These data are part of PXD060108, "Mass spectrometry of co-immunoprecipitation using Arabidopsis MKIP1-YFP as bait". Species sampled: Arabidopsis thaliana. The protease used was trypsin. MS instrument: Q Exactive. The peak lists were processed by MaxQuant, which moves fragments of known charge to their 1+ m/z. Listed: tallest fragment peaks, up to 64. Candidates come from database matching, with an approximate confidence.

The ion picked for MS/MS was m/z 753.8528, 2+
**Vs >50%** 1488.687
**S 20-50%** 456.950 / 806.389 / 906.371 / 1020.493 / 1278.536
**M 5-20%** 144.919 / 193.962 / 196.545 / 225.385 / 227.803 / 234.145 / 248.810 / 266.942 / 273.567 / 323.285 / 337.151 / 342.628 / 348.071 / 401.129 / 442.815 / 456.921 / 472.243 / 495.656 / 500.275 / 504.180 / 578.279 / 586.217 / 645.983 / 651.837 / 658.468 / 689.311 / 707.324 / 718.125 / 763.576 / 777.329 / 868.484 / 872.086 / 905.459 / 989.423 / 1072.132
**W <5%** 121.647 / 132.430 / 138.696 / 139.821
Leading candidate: QTEQDVVEGEGTSK
Match probability: 90%
Mods: none
Chemical formula: C60H99N17O28
Calculated mass: 1505.6845 Da
Bond coverage: 6 of 13
Labelled peaks:
y2: 234.145
y6: 578.279
y7: 707.324
y8: 806.389
y9: 905.459
y10: 1020.493
y7-H2O: 689.311